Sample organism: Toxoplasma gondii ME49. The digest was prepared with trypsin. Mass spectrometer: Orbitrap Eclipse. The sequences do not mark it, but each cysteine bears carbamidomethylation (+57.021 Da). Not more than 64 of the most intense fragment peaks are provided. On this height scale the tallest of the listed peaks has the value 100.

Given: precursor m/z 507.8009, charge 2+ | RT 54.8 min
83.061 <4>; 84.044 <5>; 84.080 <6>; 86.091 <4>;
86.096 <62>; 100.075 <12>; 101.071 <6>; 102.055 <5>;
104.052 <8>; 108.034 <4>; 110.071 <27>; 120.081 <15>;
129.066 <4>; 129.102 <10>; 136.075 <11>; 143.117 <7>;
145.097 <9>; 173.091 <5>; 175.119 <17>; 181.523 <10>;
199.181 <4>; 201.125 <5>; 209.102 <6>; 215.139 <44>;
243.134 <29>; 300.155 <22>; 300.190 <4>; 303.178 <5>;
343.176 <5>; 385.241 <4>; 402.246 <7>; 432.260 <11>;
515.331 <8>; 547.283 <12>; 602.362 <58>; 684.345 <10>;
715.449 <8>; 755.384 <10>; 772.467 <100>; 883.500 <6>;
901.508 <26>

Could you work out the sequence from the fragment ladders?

Precursor neutral mass is 1013.587 Da (m/z 507.8009, charge state 2+).

y ions, from the C-terminus, starting at water plus a proton (19.018):
y1 175.119: +156.101 = R
y2 303.178: +128.059 = Q
y3 402.246: +99.068 = V
y4 515.331: +113.085 = L/I
y5 602.362: +87.031 = S
y6 715.449: +113.087 = L/I
y7 772.467: +57.018 = G
y8 901.508: +129.041 = E
What is left from the last y ion to MH+: 113.09 = L/I

b series, read from the N-terminus, starting from a proton (1.007):
b2 243.134: +242.127 = a gap, perhaps E + L/I, or K + N
b3 300.155: +57.021 = G

With a calculated mass of 1013.587 Da, LEGISLVQR is the matched peptide. The steps do not tell L from I, so the letters chosen there are not shown by the ladders.

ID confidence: 99%
Annotated peaks: 772.467 y7, 86.096 imm. L/I, 602.362 y5, 215.139 a2, 243.134 b2, 901.508 y8, 300.155 b3, 175.119 y1, 515.331 y4, 715.449 y6, 402.246 y3, 101.071 imm. Q, 883.500 y8-H2O, 303.178 y2, 201.125 internal IS, 84.044 imm. E-H2O, 102.055 imm. E, 300.190 internal SLV